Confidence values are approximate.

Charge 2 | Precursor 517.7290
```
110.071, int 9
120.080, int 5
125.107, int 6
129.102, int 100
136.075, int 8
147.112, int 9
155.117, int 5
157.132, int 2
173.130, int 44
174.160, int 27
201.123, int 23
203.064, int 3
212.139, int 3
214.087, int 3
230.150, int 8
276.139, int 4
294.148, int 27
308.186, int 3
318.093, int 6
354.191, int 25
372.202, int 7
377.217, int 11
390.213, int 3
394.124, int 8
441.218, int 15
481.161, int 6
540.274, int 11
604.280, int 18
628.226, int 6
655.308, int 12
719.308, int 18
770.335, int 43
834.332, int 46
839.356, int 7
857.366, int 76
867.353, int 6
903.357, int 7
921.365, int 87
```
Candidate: LSDDYFM[Oxidation]K
Est. probability: 0.99
Lower-ranked matches: none
Mods: oxidation on M7
Formula: C46H67N9O16S
Calculated monoisotopic mass: 1033.4426 Da
Bonds covered: 7 of 7
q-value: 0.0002
Observed mass: 1033.443 Da
Interpreted peaks: 120.080 F immonium, 129.102 y1-H2O, 136.075 Y immonium, 147.112 y1, 173.130 a2, 201.123 b2, 230.150 y2-CH4SO, 276.139 y2-H2O, 294.148 y2, 318.093 internal SDD, 377.217 y3-CH4SO, 394.124 internal DDY, 441.218 y3, 604.280 y4, 655.308 y5-CH4SO, 719.308 y5, 770.335 y6-CH4SO, 834.332 y6, 857.366 y7-CH4SO, 903.357 y7-H2O, 921.365 y7

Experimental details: Proteins were subjected to digestion with trypsin.